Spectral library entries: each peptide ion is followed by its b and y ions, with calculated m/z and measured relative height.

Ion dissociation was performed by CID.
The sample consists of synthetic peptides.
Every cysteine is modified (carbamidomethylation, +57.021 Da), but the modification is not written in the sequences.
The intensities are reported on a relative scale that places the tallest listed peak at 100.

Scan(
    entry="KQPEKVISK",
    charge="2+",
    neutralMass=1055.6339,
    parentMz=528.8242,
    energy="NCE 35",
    peaks=[(223.652, 1, "y4(2+)"), (234.145, 5, "y2"), (257.161, 9, "b2"), (347.229, 3, "y3"), (355.713, 2, "b6(2+)"), (400.747, 5, "y7(2+)"), (412.255, 2, "b7(2+)"), (446.297, 7, "y4"), (455.771, 64, "b8(2+)"), (464.777, 23, "y8(2+)"), (483.256, 3, "b4"), (574.392, 3, "y5"), (611.351, 2, "b5"), (703.435, 2, "y6"), (710.420, 3, "b6"), (800.488, 100, "y7"), (823.504, 6, "b7"), (910.536, 7, "b8"), (928.546, 14, "y8")]
)

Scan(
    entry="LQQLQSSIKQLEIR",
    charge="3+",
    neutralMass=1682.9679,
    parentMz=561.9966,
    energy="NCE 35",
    peaks=[(242.150, 8, "b2"), (288.203, 4, "y2"), (370.208, 2, "b3"), (530.330, 1, "y4"), (537.319, 4, "y9(2+)"), (601.349, 4, "y10(2+)"), (658.388, 15, "y5"), (698.383, 1, "b6"), (721.920, 100, "y12(2+)"), (785.415, 3, "b7"), (786.483, 3, "y6")]
)

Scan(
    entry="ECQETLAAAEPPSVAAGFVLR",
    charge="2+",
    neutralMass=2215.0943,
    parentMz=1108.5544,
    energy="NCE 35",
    peaks=[(387.271, 1, "y3"), (418.139, 1, "b3"), (591.361, 3, "y5"), (662.398, 3, "y6"), (733.436, 8, "y7"), (761.313, 5, "b6"), (832.504, 8, "y8"), (903.388, 14, "b8"), (919.536, 4, "y9"), (974.425, 24, "b9"), (1016.589, 3, "y10"), (1113.641, 100, "y11"), (1242.684, 38, "y12"), (1313.721, 25, "y13"), (1384.758, 19, "y14"), (1455.795, 11, "y15"), (1483.673, 3, "b14"), (1554.710, 2, "b15"), (1568.880, 2, "y16"), (1625.748, 1, "b16"), (1669.927, 1, "y17"), (1829.837, 2, "b18")]
)

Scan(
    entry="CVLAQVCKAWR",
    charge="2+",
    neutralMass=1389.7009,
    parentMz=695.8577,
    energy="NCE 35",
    peaks=[(260.106, 30, "b2"), (360.684, 9, "y5(2+)"), (361.198, 26, "y2"), (373.190, 48, "b3"), (432.235, 35, "y3"), (444.228, 17, "b4"), (474.248, 9, "y7(2+)"), (480.244, 17, "b8(2+)"), (509.766, 35, "y8(2+)"), (515.762, 4, "b9(2+)"), (560.330, 22, "y4"), (566.308, 100, "y9(2+)"), (572.286, 48, "b5"), (615.842, 26, "y10(2+)"), (671.354, 39, "b6"), (720.361, 87, "y5"), (819.429, 61, "y6"), (831.385, 13, "b7"), (947.488, 87, "y7"), (959.480, 13, "b8"), (1018.525, 96, "y8"), (1030.517, 22, "b9"), (1131.609, 91, "y9"), (1216.597, 22, "b10")]
)